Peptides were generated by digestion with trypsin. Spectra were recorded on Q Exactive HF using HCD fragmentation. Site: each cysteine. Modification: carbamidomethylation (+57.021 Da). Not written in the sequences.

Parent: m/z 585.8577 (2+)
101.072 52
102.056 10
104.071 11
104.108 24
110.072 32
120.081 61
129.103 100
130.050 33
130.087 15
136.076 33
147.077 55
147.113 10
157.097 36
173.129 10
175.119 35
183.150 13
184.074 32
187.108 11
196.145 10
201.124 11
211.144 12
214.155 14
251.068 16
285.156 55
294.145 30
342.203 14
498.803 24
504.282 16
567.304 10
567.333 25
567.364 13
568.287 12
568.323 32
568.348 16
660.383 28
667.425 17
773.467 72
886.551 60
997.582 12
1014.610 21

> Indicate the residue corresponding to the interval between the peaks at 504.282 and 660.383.
That is a gap of 156.101, so it matches arginine (R) (residue mass 156.101).

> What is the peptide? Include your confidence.
1. GVQILRPLFQ [0.99]

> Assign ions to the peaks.
101.072 [imm(Q)]; 120.081 [imm(F)]; 129.103 [a2]; 130.050 [y1-17]; 147.077 [y1]; 157.097 [b2]; 183.150 [int(PL-28)]; 211.144 [int(PL)]; 285.156 [b3]; 294.145 [y2]; 504.282 [y4]; 660.383 [y5]; 667.425 [b6]; 773.467 [y6]; 886.551 [y7]; 997.582 [y8-17]; 1014.610 [y8]

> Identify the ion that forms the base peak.
Ion a2 is the peak at m/z 129.103: the first 2 residues (GV), charge 1+, minus CO.

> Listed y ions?
y1, y2, y4, y5, y6, y7 and y8.

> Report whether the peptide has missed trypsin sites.
None were missed.

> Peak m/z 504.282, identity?
The peak at m/z 504.282 is assigned to y4, which represents the last 4 residues (PLFQ), charge 1+.